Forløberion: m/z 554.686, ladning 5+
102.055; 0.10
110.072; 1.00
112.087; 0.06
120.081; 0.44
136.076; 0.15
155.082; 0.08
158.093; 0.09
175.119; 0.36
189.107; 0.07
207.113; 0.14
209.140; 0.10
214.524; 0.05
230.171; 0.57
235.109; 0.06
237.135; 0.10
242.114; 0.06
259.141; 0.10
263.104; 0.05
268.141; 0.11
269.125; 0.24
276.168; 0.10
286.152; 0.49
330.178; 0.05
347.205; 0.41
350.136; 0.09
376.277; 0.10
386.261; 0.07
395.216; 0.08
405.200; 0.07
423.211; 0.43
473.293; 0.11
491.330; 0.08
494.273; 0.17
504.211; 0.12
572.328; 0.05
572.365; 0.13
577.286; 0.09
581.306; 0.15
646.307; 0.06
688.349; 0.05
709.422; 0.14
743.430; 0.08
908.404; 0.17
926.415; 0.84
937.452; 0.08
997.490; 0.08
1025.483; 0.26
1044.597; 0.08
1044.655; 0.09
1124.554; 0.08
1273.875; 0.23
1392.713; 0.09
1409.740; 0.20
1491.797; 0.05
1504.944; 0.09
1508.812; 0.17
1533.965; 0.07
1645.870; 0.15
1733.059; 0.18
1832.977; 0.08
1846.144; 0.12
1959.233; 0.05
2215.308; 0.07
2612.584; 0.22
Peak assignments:
  175.119 y1 +R
  276.168 y2 +T
  347.205 y3 +A
  494.273 y4 +F
  581.306 y5 +S
  937.452 y9
  1409.740 y11 +K(tmt)D
  1508.812 y12 +V
  1645.870 y13 +H
  286.152 b2 +ER
  423.211 b3 +H
  577.286 b5 +PG
  926.415 b8 +SFD
  1025.483 b9 +V
  1124.554 b10 +V
  1832.977 b14
  158.093 y1-NH3
  259.141 y2-NH3
  330.178 y3-NH3
  1392.713 y11-NH3
  268.141 b2-H2O
  269.125 b2-NH3
  405.200 b3-H2O
  646.307 b6-H2O
  908.404 b8-H2O
  102.055 a1
  395.216 a3
  997.490 a9
  155.082 int PG
  207.113 int SF-CO
  209.140 int VH-CO
  235.109 int SF
  237.135 int VH
  242.114 int PGS
  263.104 int FD
  350.136 int SFD
  473.293 int K(tmt)D
  504.211 int PGSFD
  572.365 int VK(tmt)D
  709.422 int HVK(tmt)D
  110.072 immonium H
  112.087 immonium R-NH3
  120.081 immonium F
  230.171 intact tag
Best match: ERHPGSFDVVHVK(tmt)DANGNSFATR [0.99]
Chemical formula: C117[13C]4H186N37[15N]O37; Share of listed intensity explained: 81%; Backbone bonds with an ion: 14 of 22; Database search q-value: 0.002; Neutral mass: 2768.394 Da; Residues the ladder does not order: E1-R2, P4-G5, S6-D8, K13-D14, A15-N18

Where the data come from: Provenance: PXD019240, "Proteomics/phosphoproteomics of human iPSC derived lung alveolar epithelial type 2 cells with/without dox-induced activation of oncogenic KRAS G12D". The sample material stems from Homo sapiens. Experimental condition: strain: iPSC line with NKX2-1 GFP and SFTPC tdTomato reporters; material: iPSC-derived alveolar epithelial type 2 cells; genotype: doxycycline-inducible KRAS G12D in AAVS1; extract: whole proteome; tmt mix: doxycycline vs vehicle. Proteins were digested with trypsin. The spectra were recorded on Q Exactive HF-X. The software merged each recognised isotope cluster into one peak at charge 1.